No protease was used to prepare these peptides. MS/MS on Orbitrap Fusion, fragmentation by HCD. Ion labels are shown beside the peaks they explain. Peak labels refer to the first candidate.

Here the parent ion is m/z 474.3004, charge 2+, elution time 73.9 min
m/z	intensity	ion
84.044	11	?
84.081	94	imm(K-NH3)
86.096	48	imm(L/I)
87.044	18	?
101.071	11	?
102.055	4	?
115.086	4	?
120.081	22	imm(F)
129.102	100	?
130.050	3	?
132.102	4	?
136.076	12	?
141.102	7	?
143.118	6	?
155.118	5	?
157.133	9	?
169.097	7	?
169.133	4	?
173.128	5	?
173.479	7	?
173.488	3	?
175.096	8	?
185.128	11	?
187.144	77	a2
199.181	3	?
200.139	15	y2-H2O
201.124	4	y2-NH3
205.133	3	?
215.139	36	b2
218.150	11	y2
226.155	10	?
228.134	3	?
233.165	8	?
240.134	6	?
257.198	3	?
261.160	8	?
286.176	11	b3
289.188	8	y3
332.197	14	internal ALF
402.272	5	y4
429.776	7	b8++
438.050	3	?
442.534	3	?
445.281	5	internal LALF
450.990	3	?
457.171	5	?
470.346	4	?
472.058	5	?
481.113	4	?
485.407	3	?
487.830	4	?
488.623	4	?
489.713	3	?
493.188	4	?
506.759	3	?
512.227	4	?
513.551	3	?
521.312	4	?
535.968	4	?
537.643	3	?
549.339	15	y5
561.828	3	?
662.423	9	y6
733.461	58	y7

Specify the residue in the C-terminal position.
A, alanine.

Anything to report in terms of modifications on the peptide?
Nope.

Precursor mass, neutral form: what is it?
Subtract 1.00728 from the m/z and multiply the result by 2: 946.586 Da.

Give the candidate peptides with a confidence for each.
TLALFIAKA
Posterior probability: 99%

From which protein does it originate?
Nucleolar pre-ribosomal-associated protein 1 (URB1, O60287), residues 1729 to 1737.

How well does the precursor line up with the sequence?
Theoretical m/z = 474.2999, thus error = +1.2 ppm.